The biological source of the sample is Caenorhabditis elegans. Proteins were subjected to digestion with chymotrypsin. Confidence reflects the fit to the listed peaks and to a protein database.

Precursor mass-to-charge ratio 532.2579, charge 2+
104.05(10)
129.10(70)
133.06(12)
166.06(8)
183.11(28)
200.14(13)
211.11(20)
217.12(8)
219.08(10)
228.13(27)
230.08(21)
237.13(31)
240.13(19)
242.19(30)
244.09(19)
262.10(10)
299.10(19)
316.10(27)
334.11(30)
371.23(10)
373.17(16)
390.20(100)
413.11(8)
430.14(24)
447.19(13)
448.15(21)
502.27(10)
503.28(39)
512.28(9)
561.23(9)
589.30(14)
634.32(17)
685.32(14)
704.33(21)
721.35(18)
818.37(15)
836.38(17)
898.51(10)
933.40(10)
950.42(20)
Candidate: INDSMIKEN
How sure: confident, 99%
Modifications: none
Elemental formula: C43H74N12O17S
Share of listed intensity explained: 68%
Cleavages seen: 8 of 8
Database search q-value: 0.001
Source protein: NADH-cytochrome b5 reductase (hpo-19, O16521)
Residues: 261-269
Taxon: Caenorhabditis elegans
Termini: one end was not made by the enzyme
Identified fragments: 104.05 M immonium, 133.06 y1, 200.14 a2, 211.11 b2-NH3, 219.08 int(SM), 228.13 b2, 230.08 int(ND), 242.19 int(IK), 244.09 y2-H2O, 262.10 y2, 316.10 int(DSM-H2O), 334.11 int(DSM), 371.23 int(IKE), 373.17 y3-NH3, 390.20 y3, 447.19 int(DSMI), 448.15 int(NDSM), 502.27 int(MIKE), 503.28 y4, 561.23 b5, 634.32 y5, 704.33 y6-NH3, 721.35 y6, 818.37 y7-H2O, 836.38 y7, 933.40 y8-NH3, 950.42 y8